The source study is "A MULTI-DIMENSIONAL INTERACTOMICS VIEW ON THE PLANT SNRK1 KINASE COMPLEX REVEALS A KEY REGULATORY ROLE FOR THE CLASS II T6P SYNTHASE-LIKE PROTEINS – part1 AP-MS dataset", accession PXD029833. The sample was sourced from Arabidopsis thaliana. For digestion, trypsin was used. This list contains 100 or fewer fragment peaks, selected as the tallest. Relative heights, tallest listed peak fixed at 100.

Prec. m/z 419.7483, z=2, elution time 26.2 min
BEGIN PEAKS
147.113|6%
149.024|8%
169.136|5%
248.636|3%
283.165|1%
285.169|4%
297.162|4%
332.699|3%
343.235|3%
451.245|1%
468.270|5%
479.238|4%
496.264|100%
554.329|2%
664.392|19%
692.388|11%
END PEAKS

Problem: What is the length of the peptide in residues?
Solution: 8 residues.

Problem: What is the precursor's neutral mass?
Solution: Computed: 837.482 Da. Method: (m/z − 1.00728) × 2.

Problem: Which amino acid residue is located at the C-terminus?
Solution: Residue: lysine (K).

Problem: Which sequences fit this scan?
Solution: GARPNPVK, probability 98%

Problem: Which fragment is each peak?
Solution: y1 = 147.113; b5^2 = 248.636; b3 = 285.169; b6^2 = 297.162; y3 = 343.235; a5 = 468.270; b5-NH3 = 479.238; b5 = 496.264; y5 = 554.329; a7 = 664.392; b7 = 692.388

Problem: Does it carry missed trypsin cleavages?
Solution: None present.

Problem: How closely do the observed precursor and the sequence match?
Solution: The deviation from the calculated m/z of 419.7483 is 0.0 ppm.